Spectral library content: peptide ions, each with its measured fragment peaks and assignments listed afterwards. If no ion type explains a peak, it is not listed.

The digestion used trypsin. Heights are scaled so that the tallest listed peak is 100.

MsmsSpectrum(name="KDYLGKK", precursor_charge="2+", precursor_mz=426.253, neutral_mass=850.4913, peakList=[(84.081, 100, "Imm-K-NH3"), (86.097, 4, "Imm-L/I"), (101.108, 8, "a(1)"), (129.102, 96, "y(1)-H2O"), (130.086, 22, "y(1)-NH3"), (136.076, 3, "Imm-Y"), (147.113, 32, "y(1)"), (226.118, 6, "b(2)-H2O"), (227.102, 8, "b(2)-NH3"), (244.129, 7, "b(2)"), (275.206, 3, "y(2)"), (299.207, 3, "int LGK"), (332.229, 7, "y(3)"), (390.165, 5, "b(3)-NH3"), (392.180, 1, "int DYL"), (407.191, 1, "b(3)"), (417.248, 9, "precursor-H2O++"), (417.740, 35, "precursor-NH3++"), (445.314, 5, "y(4)"), (449.199, 3, "int DYLG"), (492.279, 2, "a(4)"), (520.275, 3, "b(4)"), (577.302, 2, "b(5)"), (608.378, 9, "y(5)"), (705.390, 6, "b(6)"), (706.379, 3, "y(6)-NH3"), (723.406, 13, "y(6)")])
Chance of being right: 99%

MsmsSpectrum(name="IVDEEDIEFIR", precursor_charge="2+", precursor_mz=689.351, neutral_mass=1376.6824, peakList=[(102.056, 16, "Imm-E"), (120.081, 58, "Imm-F"), (175.119, 40, "y(1)"), (185.165, 100, "a(2)"), (213.160, 39, "b(2)"), (328.188, 13, "b(3)"), (435.268, 11, "y(3)"), (564.312, 10, "y(4)"), (677.402, 16, "y(5)"), (792.426, 20, "y(6)"), (921.469, 17, "y(7)"), (1050.516, 19, "y(8)"), (1165.538, 84, "y(9)"), (1264.614, 15, "y(10)")])
Chance of being right: 99%

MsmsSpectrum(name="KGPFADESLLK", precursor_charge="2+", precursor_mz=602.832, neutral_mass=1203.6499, peakList=[(84.081, 45, "Imm-K-NH3"), (86.097, 91, "Imm-L/I"), (101.108, 6, "a(1)"), (102.055, 11, "Imm-E"), (120.081, 24, "Imm-F"), (129.102, 100, "y(1)-H2O"), (130.086, 24, "y(1)-NH3"), (147.112, 52, "y(1)"), (186.124, 7, "b(2)"), (260.196, 15, "y(2)"), (510.275, 19, "y(9)++"), (593.824, 7, "precursor-H2O++"), (594.320, 10, "precursor-NH3++"), (616.312, 8, "b(6)"), (775.420, 14, "y(7)"), (832.384, 10, "b(8)"), (922.489, 7, "y(8)"), (945.468, 18, "b(9)"), (1019.543, 8, "y(9)"), (1058.561, 13, "b(10)"), (1076.562, 22, "y(10)")])
Chance of being right: 99%

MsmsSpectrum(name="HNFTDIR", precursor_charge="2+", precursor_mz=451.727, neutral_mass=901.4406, peakList=[(86.097, 10, "Imm-L/I"), (110.071, 100, "Imm-H"), (120.081, 2, "Imm-F"), (158.092, 1, "y(1)-NH3"), (175.119, 15, "y(1)"), (224.114, 3, "a(2)"), (234.123, 3, "int NF-CO"), (235.083, 7, "b(2)-NH3"), (252.109, 27, "b(2)"), (262.118, 3, "int NF"), (271.176, 4, "y(2)-NH3"), (288.203, 92, "y(2)"), (381.168, 4, "b(3)-H2O"), (399.179, 3, "b(3)"), (443.215, 3, "precursor-NH3++"), (504.274, 3, "y(4)"), (597.235, 3, "b(5)-H2O"), (598.230, 4, "b(5)-NH3"), (615.252, 15, "b(5)"), (651.346, 11, "y(5)"), (748.360, 1, "y(6)-NH3"), (765.388, 13, "y(6)")])
Chance of being right: 99%